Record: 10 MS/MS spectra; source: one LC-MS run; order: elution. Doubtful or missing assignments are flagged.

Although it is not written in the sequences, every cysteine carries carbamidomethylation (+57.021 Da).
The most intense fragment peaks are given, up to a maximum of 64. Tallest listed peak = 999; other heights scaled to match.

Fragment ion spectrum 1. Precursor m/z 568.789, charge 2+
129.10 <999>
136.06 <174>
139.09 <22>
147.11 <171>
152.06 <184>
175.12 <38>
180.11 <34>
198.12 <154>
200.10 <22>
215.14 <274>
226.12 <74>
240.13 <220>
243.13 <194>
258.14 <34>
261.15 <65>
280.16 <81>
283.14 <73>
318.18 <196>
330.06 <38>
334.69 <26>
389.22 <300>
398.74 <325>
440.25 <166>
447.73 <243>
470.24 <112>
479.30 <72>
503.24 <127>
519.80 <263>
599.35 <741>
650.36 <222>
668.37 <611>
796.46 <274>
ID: LEKS[+79.9663]PLAGNK
Confidence: confident, 99%
PTMs: phosphorylation on S4 | Share of listed intensity explained: 80% | Source protein: Lysine-specific demethylase PHF2 (PHF2, O75151) | Order not fixed by the main ion series: L1-E2, K3-S4, P5-L6
Peaks accounted for: 147.11 is y1 +K, 261.15 is y2 +N, 318.18 is y3 +G, 389.22 is y4 +A, 599.35 is y6 +PL, 447.73 is y8++ +KS[+79.9663], 243.13 is b2 +LE, 129.10 is y1-H2O, 668.37 is y7-H3PO4, 334.69 is y7-H3PO4++, 796.46 is y8-H3PO4, 398.74 is y8-H3PO4++, 503.24 is y9-H2O++, 440.25 is b4-H3PO4, 215.14 is a2, 519.80 is precursor-H3PO4++, 240.13 is internal-EK-H2O, 258.14 is internal-EK

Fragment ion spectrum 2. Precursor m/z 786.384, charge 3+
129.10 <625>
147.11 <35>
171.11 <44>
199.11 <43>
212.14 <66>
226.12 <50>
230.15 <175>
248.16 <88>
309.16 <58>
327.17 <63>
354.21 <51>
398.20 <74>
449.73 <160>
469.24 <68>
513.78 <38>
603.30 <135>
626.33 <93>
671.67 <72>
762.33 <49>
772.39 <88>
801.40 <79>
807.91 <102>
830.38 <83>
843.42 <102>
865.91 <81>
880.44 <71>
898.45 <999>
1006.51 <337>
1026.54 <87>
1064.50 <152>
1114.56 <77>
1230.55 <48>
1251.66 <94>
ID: TKPTQAAGPSS[+79.9663]PQKPPTPEETK
Confidence: likely, 75%
Alternative assignments: TKPTQAAGPS[+79.9663]SPQKPPTPEETK (unlikely, 15%)
Same sequence; the site is what is uncertain.
Source protein: DNA repair protein XRCC1 (XRCC1, P18887)
Peaks accounted for (top candidate): 147.11 is y1 +K, 248.16 is y2 +T, 603.30 is y5 +PEE, 801.40 is y7 +PT, 898.45 is y8 +P, 449.73 is y8++, 1026.54 is y9 +K, 513.78 is y9++, 1251.66 is y11 +PQ, 626.33 is y11++, 830.38 is y15++, 865.91 is y16++ +A, 1064.50 is y20++, 230.15 is b2 +TK, 129.10 is y1-H2O, 880.44 is y8-H2O, 212.14 is b2-H2O, 1006.51 is b20-H3PO4++, 171.11 is internal-PT-CO, 199.11 is internal-PT, 226.12 is internal-PQ, 309.16 is internal-PTQ-H2O, 327.17 is internal-PTQ, 354.21 is internal-PQK, 398.20 is internal-PTQA, 469.24 is internal-PTQAA

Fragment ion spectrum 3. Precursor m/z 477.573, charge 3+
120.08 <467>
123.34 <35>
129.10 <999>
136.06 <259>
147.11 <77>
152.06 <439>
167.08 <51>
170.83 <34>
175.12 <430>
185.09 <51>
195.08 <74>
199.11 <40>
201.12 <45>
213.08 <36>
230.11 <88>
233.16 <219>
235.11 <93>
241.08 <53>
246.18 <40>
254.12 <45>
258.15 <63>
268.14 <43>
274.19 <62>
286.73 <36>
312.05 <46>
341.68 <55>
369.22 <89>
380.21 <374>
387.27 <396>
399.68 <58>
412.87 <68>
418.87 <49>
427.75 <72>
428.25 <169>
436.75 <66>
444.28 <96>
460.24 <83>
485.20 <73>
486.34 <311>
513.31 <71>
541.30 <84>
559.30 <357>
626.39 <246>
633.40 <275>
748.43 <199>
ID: SKGS[+79.9663]DKDFVIVR
Confidence: probable, 95%
PTMs: phosphorylation on S4 | Share of listed intensity explained: 36% | Source protein: S-phase kinase-associated protein 2 (SKP2, Q13309) | Order not fixed by the main ion series: S1-K6
Peaks accounted for: 175.12 is y1 +R, 274.19 is y2 +V, 387.27 is y3 +I, 486.34 is y4 +V, 633.40 is y5 +F, 748.43 is y6 +D, 559.30 is y10-H3PO4++, 199.11 is b2-NH3, 120.08 is imm(F)

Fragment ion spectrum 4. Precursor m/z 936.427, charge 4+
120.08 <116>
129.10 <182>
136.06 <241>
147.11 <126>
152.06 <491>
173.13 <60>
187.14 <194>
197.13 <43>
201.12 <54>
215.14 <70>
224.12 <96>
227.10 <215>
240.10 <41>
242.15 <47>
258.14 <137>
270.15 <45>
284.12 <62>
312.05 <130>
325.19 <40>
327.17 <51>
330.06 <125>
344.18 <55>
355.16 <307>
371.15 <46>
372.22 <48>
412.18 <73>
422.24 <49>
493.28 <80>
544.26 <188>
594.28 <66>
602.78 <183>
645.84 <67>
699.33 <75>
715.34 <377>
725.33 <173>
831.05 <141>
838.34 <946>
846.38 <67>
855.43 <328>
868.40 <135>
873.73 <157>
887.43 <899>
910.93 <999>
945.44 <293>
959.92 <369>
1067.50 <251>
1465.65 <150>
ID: LSSGPEQITLEASSTEGHPGAPS[+79.9663]PQHTDQTEAFQK
Confidence: probable, 90%
PTMs: phosphorylation on S23 | Share of listed intensity explained: 47% | Source protein: Pyridoxal-dependent decarboxylase domain-containing protein 1 (PDXDC1, Q6P996) | Order not fixed by the main ion series: L1-S2, S3-Q7, I8-H18, P19-S23, P24-Q25, T27-E31, F33-Q34
Peaks accounted for: 147.11 is y1 +K, 422.24 is y3 +FQ, 493.28 is y4 +A, 1067.50 is y9, 602.78 is y10++ +H, 715.34 is y12++ +PQ, 959.92 is y17++, 201.12 is b2 +LS, 699.33 is b7, 129.10 is y1-H2O, 258.14 is y2-NH3, 910.93 is y17-H3PO4++, 270.15 is b3-H2O, 327.17 is b4-H2O, 173.13 is a2, 187.14 is internal-IT-CO, 197.13 is internal-IT-H2O, 215.14 is internal-IT, 227.10 is internal-PE, 242.15 is internal-QI, 284.12 is internal-GPE, 344.18 is internal-TLE, 355.16 is internal-PEQ, 371.15 is internal-SGPE, 412.18 is internal-GPEQ, 120.08 is imm(F)

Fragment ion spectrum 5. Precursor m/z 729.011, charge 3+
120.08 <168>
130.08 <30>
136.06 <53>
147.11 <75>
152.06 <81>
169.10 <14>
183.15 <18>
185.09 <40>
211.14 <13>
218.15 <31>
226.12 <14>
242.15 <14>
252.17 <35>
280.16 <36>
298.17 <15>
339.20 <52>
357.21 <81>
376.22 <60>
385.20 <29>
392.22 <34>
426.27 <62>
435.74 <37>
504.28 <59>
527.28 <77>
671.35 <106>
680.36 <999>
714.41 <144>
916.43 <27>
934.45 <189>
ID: SPLQTPSSGQFSSS[+79.9663]PIQASAK
Confidence: probable, 90%
PTMs: phosphorylation on S14 | Share of listed intensity explained: 33% | Source protein: Protein aurora borealis (BORA, Q6PGQ7) | Order not fixed by the main ion series: S1-P2, Q4-T5, P6-S14, P15-I16, A18-S19
Peaks accounted for: 147.11 is y1 +K, 218.15 is y2 +A, 376.22 is y4 +AS, 504.28 is y5 +Q, 714.41 is y7 +PI, 185.09 is b2 +SP, 298.17 is b3 +L, 527.28 is b5 +QT, 130.08 is y1-NH3, 392.22 is y8-H3PO4++, 435.74 is y9-H3PO4++, 280.16 is b3-H2O, 339.20 is internal-PLQ, 120.08 is imm(F)

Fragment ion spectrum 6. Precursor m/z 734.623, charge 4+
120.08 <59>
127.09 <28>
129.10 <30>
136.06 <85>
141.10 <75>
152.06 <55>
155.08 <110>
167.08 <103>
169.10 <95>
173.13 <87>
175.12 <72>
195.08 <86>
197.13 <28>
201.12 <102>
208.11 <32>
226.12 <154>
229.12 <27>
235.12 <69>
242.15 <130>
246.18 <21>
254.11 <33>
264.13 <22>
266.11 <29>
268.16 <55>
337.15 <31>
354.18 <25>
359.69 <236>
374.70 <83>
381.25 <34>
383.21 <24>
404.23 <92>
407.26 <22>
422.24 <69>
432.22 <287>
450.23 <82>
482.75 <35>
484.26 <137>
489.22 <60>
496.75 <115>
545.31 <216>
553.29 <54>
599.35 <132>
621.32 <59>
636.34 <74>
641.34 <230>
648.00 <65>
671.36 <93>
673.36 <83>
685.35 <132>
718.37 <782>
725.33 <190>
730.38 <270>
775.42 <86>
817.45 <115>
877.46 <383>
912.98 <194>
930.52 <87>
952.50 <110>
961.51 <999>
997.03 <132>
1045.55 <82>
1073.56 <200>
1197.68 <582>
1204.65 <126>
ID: SS[+79.9663]PPVLQGPAPAGFSQHPGLLVPHTHAR
Confidence: likely, 80%
Alternative assignments: S[+79.9663]SPPVLQGPAPAGFSQHPGLLVPHTHAR (unlikely, 15%)
Same sequence; the site is what is uncertain.
Source protein: Protein transport protein Sec16A (SEC16A, O15027)
Peaks accounted for (top candidate): 175.12 is y1 +R, 383.21 is y3 +HA, 484.26 is y4 +T, 621.32 is y5 +H, 718.37 is y6 +P, 359.69 is y6++, 817.45 is y7 +V, 930.52 is y8 +L, 1197.68 is y11 +PGL, 599.35 is y11++, 775.42 is y14++ +SQH, 877.46 is y16++ +GF, 912.98 is y17++ +A, 961.51 is y18++ +P, 641.34 is y18+++, 997.03 is y19++ +A, 1045.55 is y20++ +P, 952.50 is y18-H2O++, 254.11 is b3-H3PO4, 450.23 is b5-H3PO4, 127.09 is internal-GP-CO, 141.10 is internal-PA-CO, 155.08 is internal-GP, 169.10 is internal-PA, 197.13 is internal-PV, 226.12 is internal-GPA, 235.12 is internal-HP, 242.15 is internal-LQ, 268.16 is internal-PGL, 354.18 is internal-QGPA, 381.25 is internal-PGLL, 407.26 is internal-PPVL, 120.08 is imm(F)

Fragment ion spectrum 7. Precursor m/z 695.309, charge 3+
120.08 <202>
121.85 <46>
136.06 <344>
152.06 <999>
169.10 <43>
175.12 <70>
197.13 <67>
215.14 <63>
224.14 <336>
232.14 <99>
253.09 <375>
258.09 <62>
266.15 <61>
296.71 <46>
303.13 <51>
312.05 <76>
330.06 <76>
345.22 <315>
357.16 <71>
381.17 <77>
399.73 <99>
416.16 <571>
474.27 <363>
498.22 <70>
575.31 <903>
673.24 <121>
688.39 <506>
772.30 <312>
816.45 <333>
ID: DHYPCVSS[+79.9663]LEQLTELGR
Confidence: likely, 65%
Alternative assignments: DHYPCVS[+79.9663]SLEQLTELGR (unlikely, 35%)
Same sequence; the site is what is uncertain.
Source protein: Cytoskeleton-associated protein 2 (CKAP2, Q8WWK9)
Peaks accounted for (top candidate): 175.12 is y1 +R, 232.14 is y2 +G, 345.22 is y3 +L, 474.27 is y4 +E, 575.31 is y5 +T, 688.39 is y6 +L, 816.45 is y7 +Q, 253.09 is b2 +DH, 416.16 is b3 +Y, 673.24 is b5 +PC, 772.30 is b6 +V, 399.73 is y7-H2O++, 197.13 is internal-LT-H2O, 215.14 is internal-LT, 258.09 is internal-PC, 357.16 is internal-PCV

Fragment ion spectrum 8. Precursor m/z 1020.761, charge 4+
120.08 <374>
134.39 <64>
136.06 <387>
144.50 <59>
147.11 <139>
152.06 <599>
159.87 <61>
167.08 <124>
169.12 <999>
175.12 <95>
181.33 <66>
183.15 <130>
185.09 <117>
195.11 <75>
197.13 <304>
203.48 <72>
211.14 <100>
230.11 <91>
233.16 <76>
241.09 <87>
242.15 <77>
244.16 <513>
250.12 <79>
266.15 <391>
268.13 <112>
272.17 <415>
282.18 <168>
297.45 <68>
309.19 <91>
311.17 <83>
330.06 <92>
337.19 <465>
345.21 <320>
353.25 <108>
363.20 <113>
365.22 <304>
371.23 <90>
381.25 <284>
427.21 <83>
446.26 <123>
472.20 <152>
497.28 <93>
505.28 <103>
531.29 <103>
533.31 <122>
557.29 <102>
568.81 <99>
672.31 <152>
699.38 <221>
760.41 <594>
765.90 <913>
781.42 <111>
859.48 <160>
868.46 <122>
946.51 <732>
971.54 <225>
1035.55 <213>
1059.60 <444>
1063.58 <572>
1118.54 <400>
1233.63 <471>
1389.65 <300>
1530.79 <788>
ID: KAEDLDFWLSTT[+79.9663]PPPAPAPAPAPVPSTGELSVNTVTTPK
Confidence: possible, 50%
Alternative assignments: KAEDLDFWLS[+79.9663]TTPPPAPAPAPAPVPSTGELSVNTVTTPK (unlikely, 25%); KAEDLDFWLST[+79.9663]TPPPAPAPAPAPVPSTGELSVNTVTTPK (unlikely, 15%)
Same sequence; the site is what is uncertain.
Source protein: Isoform 5 of AP-3 complex subunit delta-1 (AP3D1, O14617-5)
Peaks accounted for (top candidate): 147.11 is y1 +K, 244.16 is y2 +P, 345.21 is y3 +T, 446.26 is y4 +T, 760.41 is y7 +NTV, 859.48 is y8 +V, 946.51 is y9 +S, 1059.60 is y10 +L, 1530.79 is y15, 765.90 is y15++, 557.29 is b5, 672.31 is b6 +D, 1118.54 is b9 +FWL, 311.17 is b3-H2O, 1389.65 is b12-H3PO4, 167.08 is internal-PS-H2O, 185.09 is internal-PS, 195.11 is internal-PP, 197.13 is internal-PV, 266.15 is internal-PPA, 337.19 is internal-PAPA, 363.20 is internal-PPPA, 365.22 is internal-PAPV, 472.20 is internal-PSTGE, 505.28 is internal-PAPAPA, 531.29 is internal-PPPAPA, 533.31 is internal-PAPAPV, 120.08 is imm(F)

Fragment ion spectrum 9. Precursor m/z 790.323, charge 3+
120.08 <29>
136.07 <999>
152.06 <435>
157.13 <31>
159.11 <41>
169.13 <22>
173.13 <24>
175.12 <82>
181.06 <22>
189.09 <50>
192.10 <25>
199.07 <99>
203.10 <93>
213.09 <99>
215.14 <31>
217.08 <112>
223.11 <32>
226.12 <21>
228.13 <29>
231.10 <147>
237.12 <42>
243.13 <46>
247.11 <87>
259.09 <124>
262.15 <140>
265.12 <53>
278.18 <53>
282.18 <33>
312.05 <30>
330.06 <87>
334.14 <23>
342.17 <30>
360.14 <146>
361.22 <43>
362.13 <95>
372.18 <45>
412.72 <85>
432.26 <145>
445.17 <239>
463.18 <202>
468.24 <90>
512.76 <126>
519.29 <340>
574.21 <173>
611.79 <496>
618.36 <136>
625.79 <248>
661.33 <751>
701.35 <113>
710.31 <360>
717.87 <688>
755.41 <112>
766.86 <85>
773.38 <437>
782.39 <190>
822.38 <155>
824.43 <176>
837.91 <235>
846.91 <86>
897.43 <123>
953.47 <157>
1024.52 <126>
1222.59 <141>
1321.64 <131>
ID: ESYTEEIVS[+79.9663]EAES[+79.9663]HVSGISR
Confidence: confident, 99%
PTMs: phosphorylation on S9 and phosphorylation on S13 | Share of listed intensity explained: 29% | Source protein: Deoxynucleotidyltransferase terminal-interacting protein 2 (DNTTIP2, Q5QJE6) | Order not fixed by the main ion series: E1-S2, Y3-S13, G17-I18
Peaks accounted for: 175.12 is y1 +R, 262.15 is y2 +S, 432.26 is y4 +GI, 519.29 is y5 +S, 618.36 is y6 +V, 755.41 is y7 +H, 217.08 is b2 +ES, 824.43 is y8-H3PO4, 412.72 is y8-H3PO4++, 953.47 is y9-H3PO4, 1024.52 is y10-H3PO4, 512.76 is y10-H3PO4++, 710.31 is y13-H3PO4++, 766.86 is y14-H3PO4++, 199.07 is b2-H2O, 362.13 is b3-H2O, 463.18 is b4-H2O, 189.09 is a2, 360.14 is internal-TEE, 372.18 is internal-EEI

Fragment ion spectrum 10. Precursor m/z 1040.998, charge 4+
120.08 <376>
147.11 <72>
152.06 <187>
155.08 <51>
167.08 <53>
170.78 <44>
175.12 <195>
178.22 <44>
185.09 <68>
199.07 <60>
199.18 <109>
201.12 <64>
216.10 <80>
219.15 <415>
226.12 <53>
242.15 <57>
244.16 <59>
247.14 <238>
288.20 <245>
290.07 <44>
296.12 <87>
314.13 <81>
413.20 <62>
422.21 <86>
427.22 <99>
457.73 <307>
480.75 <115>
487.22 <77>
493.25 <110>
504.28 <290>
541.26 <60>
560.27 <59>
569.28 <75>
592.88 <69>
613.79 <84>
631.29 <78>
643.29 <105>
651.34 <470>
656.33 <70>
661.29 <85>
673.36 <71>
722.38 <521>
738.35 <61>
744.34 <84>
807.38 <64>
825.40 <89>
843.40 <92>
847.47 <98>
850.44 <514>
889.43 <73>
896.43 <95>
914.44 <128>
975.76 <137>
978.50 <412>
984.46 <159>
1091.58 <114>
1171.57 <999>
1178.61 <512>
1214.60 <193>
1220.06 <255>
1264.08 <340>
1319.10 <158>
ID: VFPSEITDTVAASTAQS[+79.9663]PGM[+15.9949]NLSHSASSLSLQQAFSELR
Confidence: possible, 45%
Alternative assignments: VFPSEITDTVAAS[+79.9663]TAQSPGM[+15.9949]NLSHSASSLSLQQAFSELR (unlikely, 10%); VFPSEITDTVAASTAQSPGM[+15.9949]NLSHS[+79.9663]ASSLSLQQAFSELR (unlikely, 5%); VFPSEITDTVAASTAQSPGM[+15.9949]NLSHSAS[+79.9663]SLSLQQAFSELR (unlikely, 5%); something unlisted (unlikely, 35%)
Same sequence; the site is what is uncertain.
Peaks accounted for (top candidate): 175.12 is y1 +R, 288.20 is y2 +L, 504.28 is y4 +SE, 651.34 is y5 +F, 722.38 is y6 +A, 850.44 is y7 +Q, 978.50 is y8 +Q, 1091.58 is y9 +L, 1178.61 is y10 +S, 247.14 is b2 +VF, 560.27 is b5 +PSE, 889.43 is b8 +ITD, 480.75 is y8-H2O++, 1264.08 is b25-H3PO4++, 219.15 is a2, 155.08 is internal-PG, 167.08 is internal-PS-H2O, 185.09 is internal-PS, 201.12 is internal-TV, 242.15 is internal-LQ, 296.12 is internal-PSE-H2O, 314.13 is internal-PSE, 427.22 is internal-PSEI, 643.29 is internal-PSEITD, 120.08 is imm(F)

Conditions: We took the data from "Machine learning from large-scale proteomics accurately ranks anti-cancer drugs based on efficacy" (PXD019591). Sample species: Homo sapiens. Sample conditions: material: cancer cell line. The peptides come from proteins digested with trypsin. Run on Q Exactive Plus.